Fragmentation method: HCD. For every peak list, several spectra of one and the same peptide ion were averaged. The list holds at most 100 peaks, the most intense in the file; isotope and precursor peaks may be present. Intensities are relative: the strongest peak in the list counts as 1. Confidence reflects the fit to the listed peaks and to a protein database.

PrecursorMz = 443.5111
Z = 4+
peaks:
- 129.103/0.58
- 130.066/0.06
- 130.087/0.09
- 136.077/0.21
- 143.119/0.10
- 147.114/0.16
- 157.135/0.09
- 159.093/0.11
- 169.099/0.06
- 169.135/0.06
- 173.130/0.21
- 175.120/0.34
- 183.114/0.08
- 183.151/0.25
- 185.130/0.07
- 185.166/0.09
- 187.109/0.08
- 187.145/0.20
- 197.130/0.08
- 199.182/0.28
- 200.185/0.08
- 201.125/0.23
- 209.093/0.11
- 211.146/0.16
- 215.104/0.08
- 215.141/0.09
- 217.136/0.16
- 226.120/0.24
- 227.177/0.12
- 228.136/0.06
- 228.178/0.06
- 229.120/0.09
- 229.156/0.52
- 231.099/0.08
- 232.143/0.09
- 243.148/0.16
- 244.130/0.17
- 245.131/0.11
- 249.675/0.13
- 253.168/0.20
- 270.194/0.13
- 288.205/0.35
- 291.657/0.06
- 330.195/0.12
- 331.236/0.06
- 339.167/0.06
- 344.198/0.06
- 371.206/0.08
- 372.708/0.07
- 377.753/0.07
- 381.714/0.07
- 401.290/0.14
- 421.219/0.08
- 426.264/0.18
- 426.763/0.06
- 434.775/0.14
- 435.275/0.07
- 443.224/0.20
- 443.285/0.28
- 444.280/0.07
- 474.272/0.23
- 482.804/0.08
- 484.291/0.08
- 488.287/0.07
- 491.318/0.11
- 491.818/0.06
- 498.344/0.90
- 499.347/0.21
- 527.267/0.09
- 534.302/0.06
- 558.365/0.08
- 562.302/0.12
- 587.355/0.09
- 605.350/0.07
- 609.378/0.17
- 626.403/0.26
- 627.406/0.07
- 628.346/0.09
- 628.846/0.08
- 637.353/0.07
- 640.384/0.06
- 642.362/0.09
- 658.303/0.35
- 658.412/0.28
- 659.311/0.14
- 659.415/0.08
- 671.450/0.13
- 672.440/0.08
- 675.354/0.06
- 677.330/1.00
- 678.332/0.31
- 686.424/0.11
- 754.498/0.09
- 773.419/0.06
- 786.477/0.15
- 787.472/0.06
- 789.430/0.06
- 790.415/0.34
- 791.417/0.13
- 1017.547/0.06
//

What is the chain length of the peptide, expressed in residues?
14 residues in total.

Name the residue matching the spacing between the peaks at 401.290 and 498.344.
Delta = 97.054; match: proline (P) (residue mass 97.053).

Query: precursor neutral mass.
Applying (m/z − 1.00728) × 4 yields 1770.015 Da.

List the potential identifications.
LRYEDLLNKQPLLR (prob. 99%)

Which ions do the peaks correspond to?
y1 (175.120), y2 (288.205), y3 (401.290), y4 (498.344), y4^2 (249.675), y5 (626.403), y6 (754.498), y6^2 (377.753), y7^2 (434.775), y8^2 (491.318), b2 (270.194), b3^2 (217.136), b4 (562.302), b5 (677.330), b5^2 (339.167), b6 (790.415), b8 (1017.547), b10^2 (637.353), y5-NH3 (609.378), y7-NH3^2 (426.264), y8-NH3^2 (482.804), b2-NH3 (253.168), b10-H2O^2 (628.346), a4 (534.302), internal-PL-CO (183.151), internal-LL-CO (199.182), internal-DL-CO (201.125), internal-PL (211.146), internal-QP (226.120), internal-LL (227.177), internal-LN (228.136), internal-DL (229.120), internal-NK (243.148), internal-NKQ (371.206), internal-LNKQ (484.291), imm Y (136.077), internal-LL-CO isotope (200.185), y7-NH3^2 isotope (426.763), y7^2 isotope (435.275), y8^2 isotope (491.818), y4 isotope (499.347), y5 isotope (627.406), b10-H2O^2 isotope (628.846), b5 isotope (678.332), b6 isotope (791.417)